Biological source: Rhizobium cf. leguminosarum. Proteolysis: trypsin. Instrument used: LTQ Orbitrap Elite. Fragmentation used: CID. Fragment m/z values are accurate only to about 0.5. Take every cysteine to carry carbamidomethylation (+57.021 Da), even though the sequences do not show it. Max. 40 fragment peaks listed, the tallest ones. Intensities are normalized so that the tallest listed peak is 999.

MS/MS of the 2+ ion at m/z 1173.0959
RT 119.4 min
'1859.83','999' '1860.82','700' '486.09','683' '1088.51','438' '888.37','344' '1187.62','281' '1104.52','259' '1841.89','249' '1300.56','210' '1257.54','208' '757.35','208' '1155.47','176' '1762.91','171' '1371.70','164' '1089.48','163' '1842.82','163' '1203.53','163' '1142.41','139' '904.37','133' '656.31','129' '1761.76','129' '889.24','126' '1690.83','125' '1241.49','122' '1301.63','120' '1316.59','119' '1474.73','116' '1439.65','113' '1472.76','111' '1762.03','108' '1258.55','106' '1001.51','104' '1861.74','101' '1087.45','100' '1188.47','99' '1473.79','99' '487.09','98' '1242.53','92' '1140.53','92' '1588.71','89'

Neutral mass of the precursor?
Multiplying (m/z − 1.00728) by 2 gives a neutral mass of 2344.177 Da.

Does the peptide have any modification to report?
Modified: yes (oxidation on M9).

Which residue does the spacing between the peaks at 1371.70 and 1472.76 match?
The distance between the peaks is 101.06, which fits the residue mass of threonine (T), 101.05.

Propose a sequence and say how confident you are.
DGPSAGVAM[Oxidation]ATAIVSIMTGIPVDR
Probability: 0.99

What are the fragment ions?
1859.83,b_20
486.09,y_4
1088.51,y_10
888.37,y_8
1187.62,y_11
1841.89,b_20-H2O
1300.56,y_12
1257.54,b_14
757.35,y_7
1371.70,y_13
1089.48,y_10 isotope
1842.82,b_20-H2O isotope
656.31,y_6
1761.76,y_17
889.24,y_8 isotope
1690.83,y_16
1301.63,y_12 isotope
1316.59,a_15
1439.65,b_16-H2O
1472.76,y_14
1258.55,b_14 isotope
1001.51,y_9
1188.47,y_11 isotope
1473.79,y_14 isotope
487.09,y_4 isotope
1140.53,b_13-H2O
1588.71,b_17